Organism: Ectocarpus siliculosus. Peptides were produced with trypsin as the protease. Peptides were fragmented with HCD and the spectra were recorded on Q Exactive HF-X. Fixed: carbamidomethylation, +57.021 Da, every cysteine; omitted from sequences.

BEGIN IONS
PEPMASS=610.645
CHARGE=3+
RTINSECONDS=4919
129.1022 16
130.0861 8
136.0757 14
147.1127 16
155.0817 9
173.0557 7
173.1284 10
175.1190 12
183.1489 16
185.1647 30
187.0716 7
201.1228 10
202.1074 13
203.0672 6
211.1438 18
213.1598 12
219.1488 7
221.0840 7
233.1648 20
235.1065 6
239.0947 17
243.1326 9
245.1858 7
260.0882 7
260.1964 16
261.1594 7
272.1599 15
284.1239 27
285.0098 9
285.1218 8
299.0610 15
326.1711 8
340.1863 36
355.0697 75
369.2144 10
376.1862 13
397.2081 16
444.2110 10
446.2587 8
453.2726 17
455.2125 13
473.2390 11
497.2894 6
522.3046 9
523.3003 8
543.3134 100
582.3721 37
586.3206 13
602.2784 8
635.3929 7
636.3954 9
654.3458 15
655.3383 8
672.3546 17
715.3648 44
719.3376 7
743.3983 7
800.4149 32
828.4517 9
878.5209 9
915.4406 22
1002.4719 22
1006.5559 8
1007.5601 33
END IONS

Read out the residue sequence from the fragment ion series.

The precursor sits at m/z 610.645 with charge 3+, so the neutral mass is 1828.913 Da.

Starting from water plus a proton (19.018), the y series reads from the C-terminus:
y1 147.1127: +128.0949 = K
y2 260.1964: +113.0837 = L/I
y? 446.2587: +186.0623 = possibly W, or A + D, or E + G
y? 543.3134: +97.0547 = P
y? 672.3546: +129.0412 = E
y? 743.3983: +71.0437 = A
y? 800.4149: +57.0166 = G
y? 915.4406: +115.0257 = D
y? 1002.4719: +87.0313 = S
From the last y ion to the whole peptide (MH+): 827.45 = a gap (residues unknown)

The b series goes from the N-terminus, and its starting value is a proton (1.007):
b2 261.1594: +260.1521 = possibly F + L/I
b3 376.1862: +115.0268 = D
b4 473.2390: +97.0528 = P
b5 586.3206: +113.0816 = L/I
b6 715.3648: +129.0442 = E
b7 828.4517: +113.0869 = L/I

From these steps alone: {260.1521}DPLELSDGAEP{186.0623}LK. L = Leu or Ile.

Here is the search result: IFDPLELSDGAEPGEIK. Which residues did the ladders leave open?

The gap of 260.1521 is IF, calculated 260.152.
The gap of 186.0623 is GE, calculated 186.064.
Total: 1828.909 Da calculated, 1828.913 Da from the precursor.

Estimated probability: 99%
Fragment ions:
* 147.1127 = y1
* 260.1964 = y2
* 446.2587 = y4
* 543.3134 = y5
* 272.1599 = y5 2+
* 672.3546 = y6
* 743.3983 = y7
* 800.4149 = y8
* 915.4406 = y9
* 1002.4719 = y10
* 261.1594 = b2
* 376.1862 = b3
* 473.2390 = b4
* 586.3206 = b5
* 715.3648 = b6
* 828.4517 = b7
* 129.1022 = y1-H2O
* 130.0861 = y1-NH3
* 654.3458 = y6-H2O
* 233.1648 = a2
* 260.0882 = internal SDG
* 284.1239 = internal EPG
* 326.1711 = internal DPL
* 340.1863 = internal PLE
* 397.2081 = internal PGEI
* 453.2726 = internal PLEL
* 455.2125 = internal DPLE